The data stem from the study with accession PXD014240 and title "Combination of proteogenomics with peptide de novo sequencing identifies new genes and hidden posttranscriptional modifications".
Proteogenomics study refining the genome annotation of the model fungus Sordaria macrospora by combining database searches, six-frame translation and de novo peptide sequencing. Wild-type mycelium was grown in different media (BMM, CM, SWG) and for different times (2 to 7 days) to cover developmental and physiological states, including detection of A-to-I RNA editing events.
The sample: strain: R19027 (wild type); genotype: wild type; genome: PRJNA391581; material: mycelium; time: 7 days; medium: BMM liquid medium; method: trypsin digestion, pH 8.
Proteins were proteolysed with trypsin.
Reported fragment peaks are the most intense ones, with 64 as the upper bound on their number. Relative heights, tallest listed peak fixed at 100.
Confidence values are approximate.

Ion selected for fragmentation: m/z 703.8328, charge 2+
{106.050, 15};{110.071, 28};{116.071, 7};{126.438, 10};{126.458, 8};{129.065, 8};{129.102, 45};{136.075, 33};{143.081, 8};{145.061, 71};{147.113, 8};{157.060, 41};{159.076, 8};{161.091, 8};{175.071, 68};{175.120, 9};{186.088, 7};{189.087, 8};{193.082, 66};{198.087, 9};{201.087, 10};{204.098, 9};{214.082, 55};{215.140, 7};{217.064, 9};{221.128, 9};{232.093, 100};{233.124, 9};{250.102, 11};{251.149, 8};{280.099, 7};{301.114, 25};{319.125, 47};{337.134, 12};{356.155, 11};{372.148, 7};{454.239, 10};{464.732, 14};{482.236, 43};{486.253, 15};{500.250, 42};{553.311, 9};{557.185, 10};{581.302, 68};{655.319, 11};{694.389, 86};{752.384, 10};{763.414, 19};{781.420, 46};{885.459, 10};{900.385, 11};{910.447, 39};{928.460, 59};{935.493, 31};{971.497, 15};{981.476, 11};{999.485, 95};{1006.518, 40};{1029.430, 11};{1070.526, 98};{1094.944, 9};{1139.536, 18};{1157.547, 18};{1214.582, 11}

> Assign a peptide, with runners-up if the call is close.
STGVHVLSM(+15.99)AASGSS
Probability correct: 99%

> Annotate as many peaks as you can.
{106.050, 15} y1;{110.071, 28} imm. H;{116.071, 7} unknown;{126.438, 10} unknown;{126.458, 8} unknown;{129.065, 8} unknown;{129.102, 45} unknown;{136.075, 33} unknown;{143.081, 8} int AA;{145.061, 71} int SG;{147.113, 8} unknown;{157.060, 41} unknown;{159.076, 8} int TG;{161.091, 8} a2;{175.071, 68} y2-H2O;{175.120, 9} unknown;{186.088, 7} unknown;{189.087, 8} b2;{193.082, 66} y2;{198.087, 9} unknown;{201.087, 10} unknown;{204.098, 9} unknown;{214.082, 55} unknown;{215.140, 7} unknown;{217.064, 9} unknown;{221.128, 9} unknown;{232.093, 100} y3-H2O;{233.124, 9} unknown;{250.102, 11} y3;{251.149, 8} unknown;{280.099, 7} unknown;{301.114, 25} unknown;{319.125, 47} y4-H2O;{337.134, 12} y4;{356.155, 11} unknown;{372.148, 7} unknown;{454.239, 10} a5;{464.732, 14} b9²⁺;{482.236, 43} b5;{486.253, 15} unknown;{500.250, 42} b10²⁺;{553.311, 9} a6;{557.185, 10} unknown;{581.302, 68} b6;{655.319, 11} unknown;{694.389, 86} b7;{752.384, 10} unknown;{763.414, 19} b8-H2O;{781.420, 46} b8;{885.459, 10} unknown;{900.385, 11} unknown;{910.447, 39} b9-H2O;{928.460, 59} b9;{935.493, 31} b10-CH4SO;{971.497, 15} a10;{981.476, 11} b10-H2O;{999.485, 95} b10;{1006.518, 40} unknown;{1029.430, 11} unknown;{1070.526, 98} b11;{1094.944, 9} unknown;{1139.536, 18} b12-H2O;{1157.547, 18} b12;{1214.582, 11} b13

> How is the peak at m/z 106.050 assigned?
The ion at m/z 106.050 is y1, corresponding to the last residue (S), charge 1+.

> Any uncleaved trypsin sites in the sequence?
No, none.

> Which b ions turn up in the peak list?
b2, b5, b6, b7, b8, b9, b10, b11, b12 and b13.